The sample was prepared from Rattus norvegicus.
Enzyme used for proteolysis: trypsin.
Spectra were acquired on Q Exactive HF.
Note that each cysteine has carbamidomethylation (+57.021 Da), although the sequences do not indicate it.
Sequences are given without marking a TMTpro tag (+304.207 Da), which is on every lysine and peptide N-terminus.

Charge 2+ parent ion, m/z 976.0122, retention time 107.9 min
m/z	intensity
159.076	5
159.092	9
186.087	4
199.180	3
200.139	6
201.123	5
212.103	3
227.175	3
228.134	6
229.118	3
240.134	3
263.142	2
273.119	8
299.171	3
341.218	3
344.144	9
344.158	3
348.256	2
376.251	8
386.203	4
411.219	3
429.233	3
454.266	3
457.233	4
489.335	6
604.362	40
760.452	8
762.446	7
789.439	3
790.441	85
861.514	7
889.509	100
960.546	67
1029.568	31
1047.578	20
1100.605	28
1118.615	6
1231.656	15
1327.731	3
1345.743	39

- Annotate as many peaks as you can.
  263.142: y2 +IM, 376.251: b1 +A, 489.335: b2 +L, 604.362: b3 +D, 790.441: b4 +W, 889.509: b5 +V, 960.546: b6 +A, 1047.578: b7 +S, 1118.615: b8 +A, 1345.743: b10 +NL, 1029.568: b7-H2O, 1100.605: b8-H2O, 1327.731: b10-H2O, 348.256: a1, 762.446: a4, 861.514: a5, 159.076: int. AS, 186.087: int. AN, 199.180: int. LL-CO, 200.139: int. NL-CO, 201.123: int. LD-CO, 227.175: int. LL, 228.134: int. NL, 229.118: int. LD, 273.119: int. SAN, 299.171: int. ANL, 341.218: int. NLL, 344.144: int. LDD, 344.158: int. ASAN, 386.203: int. SANL, 159.092: imm W

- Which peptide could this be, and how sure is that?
  ALDWVASANLLDDIM
Match confidence: secure, 99%

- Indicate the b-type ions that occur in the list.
  b1, b2, b3, b4, b5, b6, b7, b8 and b10.

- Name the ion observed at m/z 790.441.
  The signal at m/z 790.441 corresponds to b4, namely the first 4 residues (ALDW), charge 1+.

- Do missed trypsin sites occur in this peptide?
  No missed sites.